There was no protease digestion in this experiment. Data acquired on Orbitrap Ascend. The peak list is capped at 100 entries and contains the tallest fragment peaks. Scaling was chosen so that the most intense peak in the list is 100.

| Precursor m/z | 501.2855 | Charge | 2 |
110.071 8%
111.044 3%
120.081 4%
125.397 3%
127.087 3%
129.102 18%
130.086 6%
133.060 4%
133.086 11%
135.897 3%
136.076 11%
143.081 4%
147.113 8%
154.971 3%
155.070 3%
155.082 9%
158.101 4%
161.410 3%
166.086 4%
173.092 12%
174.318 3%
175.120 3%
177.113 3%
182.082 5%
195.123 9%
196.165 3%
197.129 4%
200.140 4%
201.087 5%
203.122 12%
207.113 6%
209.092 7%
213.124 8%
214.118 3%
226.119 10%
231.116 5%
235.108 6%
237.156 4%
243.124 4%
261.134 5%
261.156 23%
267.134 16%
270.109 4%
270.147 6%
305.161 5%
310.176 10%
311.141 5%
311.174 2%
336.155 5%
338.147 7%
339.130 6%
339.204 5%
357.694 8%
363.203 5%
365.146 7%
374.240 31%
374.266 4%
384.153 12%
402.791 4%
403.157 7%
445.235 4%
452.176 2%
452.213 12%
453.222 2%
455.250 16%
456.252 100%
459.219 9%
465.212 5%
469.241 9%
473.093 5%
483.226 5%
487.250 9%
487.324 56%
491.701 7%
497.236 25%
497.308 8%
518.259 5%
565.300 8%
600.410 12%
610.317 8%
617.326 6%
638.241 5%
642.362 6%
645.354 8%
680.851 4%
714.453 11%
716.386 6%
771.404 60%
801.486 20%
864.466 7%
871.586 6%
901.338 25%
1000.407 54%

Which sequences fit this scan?
EASNILLNK 99%

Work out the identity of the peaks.
487.324	y4
374.240	y3
497.236	b5-18
261.156	y2
801.486	y7
129.102	y1-18
600.410	y5
384.153	b4-18
173.092	a2
714.453	y6
610.317	b6-18
147.113	y1
130.086	y1-17
201.087	b2
270.109	b3-18

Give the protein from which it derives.
Unconventional myosin-If (MYO1F, O00160), residues 719 to 727.

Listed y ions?
y1, y2, y3, y4, y5, y6 and y7.